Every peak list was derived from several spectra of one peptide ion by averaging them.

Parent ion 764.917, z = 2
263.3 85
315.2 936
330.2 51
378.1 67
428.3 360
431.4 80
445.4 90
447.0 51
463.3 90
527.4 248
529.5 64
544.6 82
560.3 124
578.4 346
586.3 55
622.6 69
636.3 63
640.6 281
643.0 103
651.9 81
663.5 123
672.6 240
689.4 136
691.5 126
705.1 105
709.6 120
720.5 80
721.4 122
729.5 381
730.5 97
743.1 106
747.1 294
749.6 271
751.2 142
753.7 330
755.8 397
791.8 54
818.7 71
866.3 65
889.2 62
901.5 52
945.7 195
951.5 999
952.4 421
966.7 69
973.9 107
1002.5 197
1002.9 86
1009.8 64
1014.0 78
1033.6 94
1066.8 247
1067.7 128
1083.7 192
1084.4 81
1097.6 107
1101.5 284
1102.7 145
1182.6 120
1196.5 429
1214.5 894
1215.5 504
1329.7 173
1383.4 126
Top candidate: LSFDDPVDLVIPAK (confidence 99%)
Mods: none | Chemical formula: C71H113N15O22 | Calculated monoisotopic mass: 1527.8185 Da | Intensity explained: 60% | Protein match: Protein kinase rad3 (rad3, Q02099) | Position in protein: 2009-2022 | Species: Schizosaccharomyces pombe | Residues the ladder does not order: L1-D4, P6-V7, P12-K14
Annotated peaks:
263.3 85 unknown
315.2 936 y3
330.2 51 b3-H2O
378.1 67 y7++
428.3 360 y4
431.4 80 unknown
445.4 90 unknown
447.0 51 unknown
463.3 90 b4
527.4 248 y5
529.5 64 unknown
544.6 82 unknown
560.3 124 b5-H2O
578.4 346 b5
586.3 55 unknown
622.6 69 y6-H2O
636.3 63 unknown
640.6 281 y6
643.0 103 unknown
651.9 81 unknown
663.5 123 unknown
672.6 240 unknown
689.4 136 unknown
691.5 126 unknown
705.1 105 unknown
709.6 120 unknown
720.5 80 unknown
721.4 122 unknown
729.5 381 unknown
730.5 97 unknown
743.1 106 unknown
747.1 294 unknown
749.6 271 unknown
751.2 142 unknown
753.7 330 unknown
755.8 397 p-H2O++
791.8 54 unknown
818.7 71 unknown
866.3 65 unknown
889.2 62 b8
901.5 52 unknown
945.7 195 unknown
951.5 999 y9
952.4 421 y9 13C
966.7 69 unknown
973.9 107 unknown
1002.5 197 b9
1002.9 86 unknown
1009.8 64 unknown
1014.0 78 unknown
1033.6 94 unknown
1066.8 247 y10
1067.7 128 y10 13C
1083.7 192 b10-H2O
1084.4 81 unknown
1097.6 107 unknown
1101.5 284 b10
1102.7 145 b10 13C
1182.6 120 unknown
1196.5 429 b11-H2O
1214.5 894 b11
1215.5 504 b11 13C
1329.7 173 unknown
1383.4 126 unknown

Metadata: The sample derives from Schizosaccharomyces pombe. Ion dissociation was performed by CID. Fragment tolerance: 0.5 m/z.